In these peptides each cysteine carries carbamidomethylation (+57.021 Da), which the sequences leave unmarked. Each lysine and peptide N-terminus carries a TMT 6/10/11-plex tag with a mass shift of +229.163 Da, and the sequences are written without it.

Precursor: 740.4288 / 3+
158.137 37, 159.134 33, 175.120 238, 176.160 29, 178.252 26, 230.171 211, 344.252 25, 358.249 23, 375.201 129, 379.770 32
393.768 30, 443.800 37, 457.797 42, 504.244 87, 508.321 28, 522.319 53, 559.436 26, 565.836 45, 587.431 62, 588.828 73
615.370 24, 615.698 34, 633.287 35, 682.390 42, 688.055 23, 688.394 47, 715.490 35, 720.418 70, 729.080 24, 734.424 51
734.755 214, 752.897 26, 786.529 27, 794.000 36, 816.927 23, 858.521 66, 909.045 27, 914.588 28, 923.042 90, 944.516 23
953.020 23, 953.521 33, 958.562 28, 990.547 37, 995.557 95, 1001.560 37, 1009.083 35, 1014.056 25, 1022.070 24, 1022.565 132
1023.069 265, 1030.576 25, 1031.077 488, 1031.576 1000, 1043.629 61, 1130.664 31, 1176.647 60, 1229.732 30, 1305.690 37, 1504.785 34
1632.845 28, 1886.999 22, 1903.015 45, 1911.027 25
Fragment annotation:
175.120 → y1
734.755 → precursor-17(3+)
230.171 → intact tag
375.201 → y3
923.042 → b10(2+)
504.244 → y4
588.828 → y8(2+)
858.521 → b9(2+)
587.431 → b1
1043.629 → b5
1176.647 → y8
522.319 → b5(2+)
734.424 → precursor-18(3+)
565.836 → b6(2+)
457.797 → b4(2+)
1305.690 → y9
990.547 → y6
794.000 → b8(2+)
715.490 → b2
633.287 → y5
1504.785 → y11
1130.664 → b6
1229.732 → b7
393.768 → b3(2+)
1632.845 → y12
914.588 → b4
958.562 → b11(2+)
786.529 → b3
559.436 → a1
752.897 → y11(2+)
615.370 → b7(2+)
816.927 → y12(2+)
358.249 → b2(2+)
Interpretation: KQAQESVKEEAER [99%]
Molecular formula: C86[13C]12H166N23[15N]3O31
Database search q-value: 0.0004
Species: Desulfitobacterium hafniense
Order not fixed by the main ion series: none

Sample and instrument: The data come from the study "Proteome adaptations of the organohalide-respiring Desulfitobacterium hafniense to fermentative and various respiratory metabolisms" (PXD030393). The sample under study is from Desulfitobacterium hafniense DCB-2. Sample conditions: strain: DCB-2; material: cells; extract: OFF-Gel peptide fraction; fraction: 04. Cleavage enzyme: trypsin. How were the spectra acquired? On Orbitrap Fusion Lumos, using HCD.